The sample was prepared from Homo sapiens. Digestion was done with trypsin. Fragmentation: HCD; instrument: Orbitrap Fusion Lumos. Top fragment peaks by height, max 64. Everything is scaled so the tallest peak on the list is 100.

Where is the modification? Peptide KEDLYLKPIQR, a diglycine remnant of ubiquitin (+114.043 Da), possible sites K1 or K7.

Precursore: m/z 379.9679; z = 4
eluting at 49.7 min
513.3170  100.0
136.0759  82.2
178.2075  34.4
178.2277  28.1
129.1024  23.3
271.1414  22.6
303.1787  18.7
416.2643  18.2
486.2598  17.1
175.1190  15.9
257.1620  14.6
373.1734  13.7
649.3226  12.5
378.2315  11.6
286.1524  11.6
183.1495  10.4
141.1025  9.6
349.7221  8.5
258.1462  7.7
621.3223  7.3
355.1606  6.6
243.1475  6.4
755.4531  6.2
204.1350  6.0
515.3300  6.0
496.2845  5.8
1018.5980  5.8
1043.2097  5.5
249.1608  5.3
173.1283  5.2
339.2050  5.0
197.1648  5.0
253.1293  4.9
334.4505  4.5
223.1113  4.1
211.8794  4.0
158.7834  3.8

Compatible with y5++ at 378.2315, b4 at 486.2598 and b5 at 649.3226: K7. Not compatible: K1. The modified site is K7, giving KEDLYLK[+114.0429]PIQR.

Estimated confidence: 0.99
Interpreted peaks: 136.0759 (imm. Y), 175.1190 (y1), 257.1620 (y4++), 258.1462 (b2), 286.1524 (y2-NH3), 303.1787 (y2), 339.2050 (internal-PIQ), 355.1606 (b3-H2O), 373.1734 (b3), 378.2315 (y5++), 416.2643 (y3), 486.2598 (b4), 513.3170 (y4), 649.3226 (b5), 755.4531 (y5)